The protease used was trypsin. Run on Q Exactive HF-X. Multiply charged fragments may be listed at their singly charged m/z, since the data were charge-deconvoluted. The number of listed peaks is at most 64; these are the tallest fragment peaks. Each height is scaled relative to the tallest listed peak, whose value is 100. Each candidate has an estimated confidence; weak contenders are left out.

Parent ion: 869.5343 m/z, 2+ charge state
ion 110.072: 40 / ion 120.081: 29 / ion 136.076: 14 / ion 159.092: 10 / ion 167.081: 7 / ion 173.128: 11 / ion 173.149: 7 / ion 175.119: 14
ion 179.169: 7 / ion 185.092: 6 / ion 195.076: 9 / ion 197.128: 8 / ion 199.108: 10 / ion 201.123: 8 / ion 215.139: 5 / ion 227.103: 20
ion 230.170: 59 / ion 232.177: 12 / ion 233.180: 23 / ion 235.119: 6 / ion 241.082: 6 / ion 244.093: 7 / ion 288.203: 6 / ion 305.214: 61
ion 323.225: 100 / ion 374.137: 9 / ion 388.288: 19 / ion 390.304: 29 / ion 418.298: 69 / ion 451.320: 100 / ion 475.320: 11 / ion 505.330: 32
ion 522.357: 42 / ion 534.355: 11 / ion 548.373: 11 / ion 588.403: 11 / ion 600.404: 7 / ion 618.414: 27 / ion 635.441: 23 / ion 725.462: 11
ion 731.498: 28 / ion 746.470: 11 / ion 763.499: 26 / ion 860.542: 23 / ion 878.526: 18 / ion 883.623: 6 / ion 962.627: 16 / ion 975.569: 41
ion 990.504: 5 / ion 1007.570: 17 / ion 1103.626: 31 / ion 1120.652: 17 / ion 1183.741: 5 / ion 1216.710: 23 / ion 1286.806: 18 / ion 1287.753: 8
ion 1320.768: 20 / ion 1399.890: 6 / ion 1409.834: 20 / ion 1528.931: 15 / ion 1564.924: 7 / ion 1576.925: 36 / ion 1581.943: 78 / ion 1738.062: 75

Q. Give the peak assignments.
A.
* 173.128 = SL-CO internal
* 201.123 = SL internal
* 244.093 = DQ internal
* 305.214 = intact tag
* 390.304 = a1
* 418.298 = b1
* 451.320 = y1
* 505.330 = b2
* 522.357 = y2
* 600.404 = b3-H2O
* 618.414 = b3
* 635.441 = y3
* 731.498 = b4
* 746.470 = y4-NH3
* 763.499 = y4
* 860.542 = b5
* 878.526 = y5
* 975.569 = b6
* 1007.570 = y6
* 1103.626 = b7
* 1120.652 = y7
* 1216.710 = b8
* 1287.753 = b9
* 1320.768 = y9
* 1738.062 = p

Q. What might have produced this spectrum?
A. (+304.21)-ISLLEDQLAK(+304.21)
ID confidence: 99%

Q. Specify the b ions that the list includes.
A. b1, b2, b3, b4, b5, b6, b7, b8 and b9.

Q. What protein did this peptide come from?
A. Nuclear mitotic apparatus protein 1 isoform X1 (NUMA1, A0A9F5J818), residues 283 to 292.

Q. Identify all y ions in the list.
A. y1, y2, y3, y4, y5, y6, y7 and y9.